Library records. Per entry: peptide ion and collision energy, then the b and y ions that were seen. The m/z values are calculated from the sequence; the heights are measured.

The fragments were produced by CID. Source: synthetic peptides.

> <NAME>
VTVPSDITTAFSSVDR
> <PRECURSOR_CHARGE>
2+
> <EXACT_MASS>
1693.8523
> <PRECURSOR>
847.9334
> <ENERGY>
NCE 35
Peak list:
300.192/1 = b3+
389.214/1 = y3+
476.246/3 = y4+
563.278/7 = y5+
599.304/1 = b6+
649.815/2 = y12++
698.341/100 = y13++
710.347/9 = y6+
712.388/12 = b7+
747.875/21 = y14++
781.384/4 = y7+
798.399/5 = y15++
813.435/1 = b8+
882.432/6 = y8+
983.479/13 = y9+
985.520/4 = b10+
1096.563/4 = y10+
1132.589/3 = b11+
1211.590/1 = y11+
1219.620/1 = b12+
1298.622/2 = y12+
1395.675/27 = y13+
1405.721/1 = b14+
1494.743/1 = y14+
$$$$

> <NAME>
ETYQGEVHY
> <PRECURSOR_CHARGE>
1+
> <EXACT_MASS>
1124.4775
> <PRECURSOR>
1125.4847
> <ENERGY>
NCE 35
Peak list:
319.140/6 = y2+
418.208/11 = y3+
547.251/2 = y4+
579.241/2 = b5+
604.273/15 = y5+
708.284/7 = b6+
732.331/5 = y6+
807.352/16 = b7+
895.394/19 = y7+
944.411/100 = b8+
996.442/15 = y8+
$$$$

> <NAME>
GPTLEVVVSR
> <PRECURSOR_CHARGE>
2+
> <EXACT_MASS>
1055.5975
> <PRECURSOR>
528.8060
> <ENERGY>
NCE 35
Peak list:
155.081/1 = b2+
175.119/8 = y1+
256.129/12 = b3+
262.151/49 = y2+
344.703/2 = y6++
361.219/54 = y3+
369.213/24 = b4+
401.245/4 = y7++
451.769/5 = y8++
460.288/78 = y4+
498.256/32 = b5+
500.295/16 = y9++
559.356/81 = y5+
597.324/41 = b6+
688.399/100 = y6+
696.393/38 = b7+
795.461/52 = b8+
801.483/35 = y7+
882.493/18 = b9+
902.531/16 = y8+
$$$$

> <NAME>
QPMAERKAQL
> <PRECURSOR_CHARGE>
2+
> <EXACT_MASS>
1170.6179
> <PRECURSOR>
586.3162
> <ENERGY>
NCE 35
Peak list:
260.160/27 = y2+
308.200/5 = y5++
331.198/11 = y3+
357.159/3 = b3+
408.240/9 = y7++
421.221/2 = b7++
428.196/6 = b4+
459.293/14 = y4+
473.761/80 = y8++
520.769/100 = b9++
522.287/48 = y9++
557.239/25 = b5+
615.394/77 = y5+
713.340/14 = b6+
744.436/19 = y6+
815.473/20 = y7+
841.435/12 = b7+
912.472/19 = b8+
946.514/42 = y8+
1040.531/5 = b9+
1043.567/14 = y9+
$$$$

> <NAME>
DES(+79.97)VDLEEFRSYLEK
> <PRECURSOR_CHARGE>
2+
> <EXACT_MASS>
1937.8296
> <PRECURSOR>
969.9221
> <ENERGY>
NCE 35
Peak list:
276.155/2 = y2+
389.239/5 = y3+
412.075/3 = b3+
471.756/2 = y7++
536.277/8 = y8++
552.303/6 = y4+
600.798/3 = y9++
626.171/3 = b5+
639.335/6 = y5+
650.758/6 = b10++
657.340/21 = y10++
694.274/3 = b11++
714.854/13 = y11++
739.255/7 = b6+
764.388/33 = y12++
775.806/4 = b12++
795.436/7 = y6+
832.348/16 = b13++
847.887/15 = y13++
868.297/36 = b7+
896.869/21 = b14++
912.409/100 = y14++
942.504/56 = y7+
997.340/2 = b8+
1071.547/10 = y8+
1200.589/12 = y9+
1313.674/20 = y10+
1428.701/5 = y11+
1663.689/4 = b13+
1694.767/6 = y13+
1792.731/5 = b14+
$$$$

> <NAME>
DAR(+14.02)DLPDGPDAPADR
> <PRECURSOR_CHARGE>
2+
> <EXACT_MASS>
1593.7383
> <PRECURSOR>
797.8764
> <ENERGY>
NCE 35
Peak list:
357.188/5 = b3+
399.193/2 = b7++
458.236/6 = y4+
472.215/18 = b4+
505.731/13 = y10++
529.273/100 = y5+
569.262/1 = b11++
585.299/8 = b5+
619.786/10 = y12++
644.300/4 = y6+
682.352/47 = b6+
704.844/2 = y13++
740.363/63 = y14++
741.353/25 = y7+
854.400/1 = b8+
913.401/2 = y9+
951.453/7 = b9+
1010.454/8 = y10+
1066.480/64 = b10+
1123.538/13 = y11+
1137.517/8 = b11+
1238.565/2 = y12+
1305.607/3 = b13+
1420.634/14 = b14+
$$$$

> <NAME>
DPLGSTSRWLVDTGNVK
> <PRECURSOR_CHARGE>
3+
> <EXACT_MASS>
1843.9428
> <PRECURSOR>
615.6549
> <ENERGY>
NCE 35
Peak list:
213.087/3 = b2+
326.171/11 = b3+
366.698/2 = y7++
383.193/6 = b4+
407.706/3 = b8++
417.246/3 = y4+
423.240/2 = y8++
470.225/4 = b5+
500.746/11 = b9++
516.280/1 = y9++
518.293/12 = y5+
557.288/30 = b10++
571.272/5 = b6+
594.330/4 = y10++
606.822/18 = b11++
633.320/18 = y6+
637.846/7 = y11++
658.304/1 = b7+
664.336/5 = b12++
688.370/14 = y12++
714.859/3 = b13++
731.886/15 = y13++
732.389/40 = y7+
743.370/2 = b14++
760.397/100 = y14++
800.392/3 = b15++
814.405/4 = b8+
816.939/25 = y15++
845.473/5 = y8+
849.926/2 = b16++
1000.485/5 = b9+
1031.552/1 = y9+
1113.569/3 = b10+
$$$$

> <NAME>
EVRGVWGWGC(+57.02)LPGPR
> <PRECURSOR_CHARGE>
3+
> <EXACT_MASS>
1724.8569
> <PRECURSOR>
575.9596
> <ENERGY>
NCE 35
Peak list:
175.119/2 = y1+
213.627/7 = y4++
229.118/2 = b2+
270.169/3 = y5++
271.158/1 = b5++
272.172/2 = y2+
329.193/9 = y3+
350.184/9 = y6++
364.198/3 = b6++
378.695/13 = y7++
385.219/2 = b3+
392.709/4 = b7++
426.246/100 = y4+
442.241/1 = b4+
471.734/35 = y8++
485.748/44 = b8++
500.245/22 = y9++
514.259/41 = b9++
539.330/23 = y5+
541.309/11 = b5+
593.285/7 = y10++
594.274/19 = b10++
642.819/6 = y11++
650.816/74 = b11++
671.330/3 = y12++
699.361/35 = y6+
727.389/12 = b6+
756.382/58 = y7+
776.380/5 = b14++
784.410/16 = b7+
798.914/3 = y14++
942.461/4 = y8+
970.489/8 = b8+
999.483/3 = y9+
1027.511/2 = b9+
1300.625/2 = b11+
$$$$

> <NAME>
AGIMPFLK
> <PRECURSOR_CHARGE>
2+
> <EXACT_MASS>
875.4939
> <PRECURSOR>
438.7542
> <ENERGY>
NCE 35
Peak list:
129.066/3 = b2+
147.113/6 = y1+
242.150/30 = b3+
260.197/4 = y2+
318.183/3 = y5++
373.190/28 = b4+
374.725/74 = y6++
403.236/10 = y7++
407.265/3 = y3+
504.318/75 = y4+
617.312/23 = b6+
635.359/100 = y5+
730.396/16 = b7+
748.443/19 = y6+
805.464/9 = y7+
$$$$

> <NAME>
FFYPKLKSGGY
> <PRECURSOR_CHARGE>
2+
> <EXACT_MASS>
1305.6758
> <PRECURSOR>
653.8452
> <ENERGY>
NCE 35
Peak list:
239.103/5 = y2+
295.144/37 = b2+
296.124/4 = y3+
342.181/1 = b5++
376.719/5 = y7++
383.156/3 = y4+
425.245/14 = y8++
458.207/9 = b3+
462.771/1 = b7++
506.287/4 = b8++
506.777/75 = y9++
511.251/8 = y5+
534.797/6 = b9++
555.260/8 = b4+
563.308/32 = b10++
580.311/12 = y10++
624.335/13 = y6+
752.430/8 = y7+
796.439/6 = b6+
849.483/100 = y8+
924.534/4 = b7+
1011.566/6 = b8+
1012.546/22 = y9+
1068.588/2 = b9+
1125.609/6 = b10+
$$$$

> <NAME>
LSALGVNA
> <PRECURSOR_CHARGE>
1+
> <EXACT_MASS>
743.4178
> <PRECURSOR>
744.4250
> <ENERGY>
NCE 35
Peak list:
272.160/3 = b3+
303.166/2 = y3+
360.188/8 = y4+
385.245/7 = b4+
442.266/9 = b5+
473.272/24 = y5+
541.334/100 = b6+
544.309/25 = y6+
631.341/4 = y7+
655.377/44 = b7+
$$$$

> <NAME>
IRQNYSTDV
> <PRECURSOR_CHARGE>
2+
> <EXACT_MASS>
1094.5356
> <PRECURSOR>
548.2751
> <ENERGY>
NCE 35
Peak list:
233.113/12 = y2+
270.192/4 = b2+
334.161/8 = y3+
381.698/5 = b6++
398.251/1 = b3+
421.193/13 = y4+
432.222/2 = b7++
489.736/100 = b8++
491.733/8 = y8++
512.294/9 = b4+
584.256/5 = y5+
675.357/26 = b5+
698.299/3 = y6+
762.389/16 = b6+
826.358/6 = y7+
863.437/32 = b7+
978.464/5 = b8+
$$$$

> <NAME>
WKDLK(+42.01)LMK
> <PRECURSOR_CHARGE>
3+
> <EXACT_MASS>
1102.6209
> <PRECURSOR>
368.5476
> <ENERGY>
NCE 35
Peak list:
147.113/20 = y1+
158.094/10 = b2++
196.122/7 = y3++
278.153/34 = y2+
281.175/9 = y4++
315.182/2 = b2+
337.717/29 = y5++
357.203/91 = b5++
391.237/94 = y3+
395.231/3 = y6++
413.745/16 = b6++
430.208/8 = b3+
459.278/100 = y7++
479.265/15 = b7++
543.293/20 = b4+
561.343/9 = y4+
674.427/2 = y5+
713.398/5 = b5+
789.454/1 = y6+
826.482/5 = b6+
$$$$